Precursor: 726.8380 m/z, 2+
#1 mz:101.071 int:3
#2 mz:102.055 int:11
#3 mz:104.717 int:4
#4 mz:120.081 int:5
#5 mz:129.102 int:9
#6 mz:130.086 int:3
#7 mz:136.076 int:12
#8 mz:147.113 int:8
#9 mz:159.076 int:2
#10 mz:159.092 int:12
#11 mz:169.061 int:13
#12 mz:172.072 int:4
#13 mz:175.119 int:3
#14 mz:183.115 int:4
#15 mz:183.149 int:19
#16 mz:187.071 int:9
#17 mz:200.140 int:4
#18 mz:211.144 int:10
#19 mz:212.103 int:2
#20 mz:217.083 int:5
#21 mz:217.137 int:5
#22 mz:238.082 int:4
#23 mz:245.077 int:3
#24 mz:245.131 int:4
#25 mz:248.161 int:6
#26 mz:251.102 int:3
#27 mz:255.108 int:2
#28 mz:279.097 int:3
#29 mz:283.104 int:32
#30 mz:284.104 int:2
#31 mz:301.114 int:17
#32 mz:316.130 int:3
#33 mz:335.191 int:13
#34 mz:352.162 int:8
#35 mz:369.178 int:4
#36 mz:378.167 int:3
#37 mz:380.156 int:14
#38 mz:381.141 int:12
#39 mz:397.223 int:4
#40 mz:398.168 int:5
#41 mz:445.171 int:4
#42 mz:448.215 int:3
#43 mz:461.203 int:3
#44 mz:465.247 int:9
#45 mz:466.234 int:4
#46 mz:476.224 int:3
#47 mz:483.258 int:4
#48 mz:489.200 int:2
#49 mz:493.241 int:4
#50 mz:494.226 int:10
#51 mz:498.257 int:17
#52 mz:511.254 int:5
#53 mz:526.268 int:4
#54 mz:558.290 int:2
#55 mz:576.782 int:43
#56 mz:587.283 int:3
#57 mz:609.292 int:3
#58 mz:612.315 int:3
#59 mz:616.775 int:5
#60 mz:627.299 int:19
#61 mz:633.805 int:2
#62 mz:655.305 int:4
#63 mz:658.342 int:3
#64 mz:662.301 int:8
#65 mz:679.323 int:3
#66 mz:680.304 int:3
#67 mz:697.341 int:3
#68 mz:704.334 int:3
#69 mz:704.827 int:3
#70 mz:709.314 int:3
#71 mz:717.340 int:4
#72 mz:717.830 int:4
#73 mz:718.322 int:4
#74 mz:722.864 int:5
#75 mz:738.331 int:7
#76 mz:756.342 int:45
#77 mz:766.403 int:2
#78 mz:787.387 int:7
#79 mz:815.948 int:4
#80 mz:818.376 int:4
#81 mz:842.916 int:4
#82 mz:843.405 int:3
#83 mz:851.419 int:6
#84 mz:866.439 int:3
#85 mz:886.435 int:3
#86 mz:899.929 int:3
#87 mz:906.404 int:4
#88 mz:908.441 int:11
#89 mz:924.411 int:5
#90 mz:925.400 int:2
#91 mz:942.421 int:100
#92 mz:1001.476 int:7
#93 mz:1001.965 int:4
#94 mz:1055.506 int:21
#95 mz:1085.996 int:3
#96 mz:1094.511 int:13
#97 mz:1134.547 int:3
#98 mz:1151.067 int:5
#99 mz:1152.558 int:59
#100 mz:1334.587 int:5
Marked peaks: y1 147.113, y2 248.161, y3 335.191, y4 498.257, y5 627.299, y6 756.342, y7 942.421, y8 1055.506, y9 1152.558, y9^2 576.782, y10^2 633.805, b2 187.071, b3 301.114, b4 398.168, b5 511.254, y1-18 129.102, y1-17 130.086, y5-18 609.292, y6-18 738.331, y7-18 924.411, y7-17 925.400, y9-18 1134.547, b2-18 169.061, b3-18 283.104, b4-18 380.156, b4-17 381.141, b5-18 493.241, b5-17 494.226, b6-18 679.323, b6-17 680.304, a1 102.055, a2 159.076, a5 483.258, precursor-18^2 717.830, precursor-17^2 718.322, int. GN 172.072, int. PL-28 183.149, int. PL 211.144, int. NP 212.103, int. YS 251.102, int. WE 316.130, int. PLW 397.223, int. WEE 445.171, int. PLWE 526.268, int. PLWEE 655.305, int. PLWEEY 818.376, Y immonium 136.076, W immonium 159.092
Best match: EGNPLWEEYSTK
Confidence in the match: high
Modifications: none; Formula: C65H93N15O23; Mass error: +3.1 ppm; Cleavages seen: 10 of 11; Protein match: Putative aminopeptidase (Celly_0601, F0RAP3); Residues whose order the peaks leave open: E1-G2

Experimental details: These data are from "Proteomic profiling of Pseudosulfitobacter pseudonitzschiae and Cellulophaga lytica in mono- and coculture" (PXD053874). Species listed for the study: Cellulophaga lytica and Pseudosulfitobacter pseudonitzschiae. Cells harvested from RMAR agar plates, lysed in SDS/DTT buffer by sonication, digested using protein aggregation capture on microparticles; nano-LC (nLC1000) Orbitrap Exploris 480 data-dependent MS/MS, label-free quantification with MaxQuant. The sample: material: cells from agar colonies; medium: RMAR agar (1.2% agar). Cleavage enzyme: trypsin. Acquisition details: instrument Orbitrap Exploris 480, fragmentation HCD.